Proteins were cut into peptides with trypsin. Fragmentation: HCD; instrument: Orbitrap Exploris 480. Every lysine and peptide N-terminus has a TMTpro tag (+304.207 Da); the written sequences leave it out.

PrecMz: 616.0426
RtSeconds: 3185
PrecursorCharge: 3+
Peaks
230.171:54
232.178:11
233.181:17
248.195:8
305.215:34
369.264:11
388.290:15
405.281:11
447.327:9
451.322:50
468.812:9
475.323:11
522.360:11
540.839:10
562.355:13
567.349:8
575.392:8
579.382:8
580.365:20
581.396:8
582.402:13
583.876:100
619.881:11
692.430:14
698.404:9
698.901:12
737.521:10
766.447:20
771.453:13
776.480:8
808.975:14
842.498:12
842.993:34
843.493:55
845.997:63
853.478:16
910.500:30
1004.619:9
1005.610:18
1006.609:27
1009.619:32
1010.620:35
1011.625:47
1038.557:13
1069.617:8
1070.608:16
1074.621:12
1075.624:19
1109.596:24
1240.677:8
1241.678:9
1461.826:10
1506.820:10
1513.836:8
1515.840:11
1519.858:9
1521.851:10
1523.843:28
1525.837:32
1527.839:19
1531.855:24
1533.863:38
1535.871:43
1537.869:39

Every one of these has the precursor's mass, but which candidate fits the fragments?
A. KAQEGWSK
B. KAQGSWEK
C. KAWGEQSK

Answer: B (KAQGSWEK).

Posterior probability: 99%
Ion assignments: y1 = 451.322, y2 = 580.365, y3 = 766.447, y4 = 853.478, y5 = 910.500, y6 = 1038.557, y7 = 1109.596, b1 = 737.521, b1 2+ = 369.264, b3 2+ = 468.812, b5 2+ = 540.839, b7 2+ = 698.404, y2-H2O = 562.355, tag ion = 305.215, b7 2+ isotope = 698.901